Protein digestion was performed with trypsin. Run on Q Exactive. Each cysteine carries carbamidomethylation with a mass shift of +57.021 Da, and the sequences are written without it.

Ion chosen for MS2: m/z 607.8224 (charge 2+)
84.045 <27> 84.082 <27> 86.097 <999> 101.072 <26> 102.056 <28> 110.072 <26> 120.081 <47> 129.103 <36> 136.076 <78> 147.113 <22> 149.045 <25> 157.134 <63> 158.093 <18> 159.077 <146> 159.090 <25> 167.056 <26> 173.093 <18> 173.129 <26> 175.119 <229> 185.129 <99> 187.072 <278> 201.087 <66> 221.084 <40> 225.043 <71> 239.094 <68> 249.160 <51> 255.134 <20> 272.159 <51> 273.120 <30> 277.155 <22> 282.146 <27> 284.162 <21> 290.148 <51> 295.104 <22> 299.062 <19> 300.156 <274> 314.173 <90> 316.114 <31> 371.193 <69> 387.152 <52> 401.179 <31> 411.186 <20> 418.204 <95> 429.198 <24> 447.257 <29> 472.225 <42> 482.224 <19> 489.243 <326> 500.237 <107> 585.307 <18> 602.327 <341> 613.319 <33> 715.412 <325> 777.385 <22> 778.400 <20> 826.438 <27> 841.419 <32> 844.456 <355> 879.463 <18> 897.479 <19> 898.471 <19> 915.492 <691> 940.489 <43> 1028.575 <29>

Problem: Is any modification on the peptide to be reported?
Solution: Negative.

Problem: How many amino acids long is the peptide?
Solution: 11 residues in total.

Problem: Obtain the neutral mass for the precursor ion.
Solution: Result 1213.630 Da; calc: (m/z − 1.00728) × 2.

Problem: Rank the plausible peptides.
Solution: DAIAELLAQDR - confident, 99%

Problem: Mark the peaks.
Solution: 84.05 [E-H2O immonium] | 86.10 [L/I immonium] | 101.07 [Q immonium] | 102.06 [E immonium] | 157.13 [internal AI-CO] | 158.09 [y1-NH3] | 159.08 [a2] | 173.09 [internal AE-CO] | 175.12 [y1] | 185.13 [internal AI] | 187.07 [b2] | 201.09 [internal AE] | 272.16 [a3] | 273.12 [y2-NH3] | 282.15 [b3-H2O] | 290.15 [y2] | 300.16 [b3] | 314.17 [internal IAE] | 371.19 [b4] | 401.18 [y3-NH3] | 418.20 [y3] | 482.22 [b5-H2O] | 489.24 [y4] | 500.24 [b5] | 602.33 [y5] | 613.32 [b6] | 715.41 [y6] | 826.44 [y7-H2O] | 844.46 [y7] | 897.48 [y8-H2O] | 898.47 [y8-NH3] | 915.49 [y8] | 1028.58 [y9]

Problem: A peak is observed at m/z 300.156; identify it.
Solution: Peak at m/z 300.156, assigned b3: the first 3 residues (DAI), charge 1+.

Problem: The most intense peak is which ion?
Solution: The peak at m/z 86.097 belongs to L/I immonium, i.e. the immonium ion of leucine or isoleucine.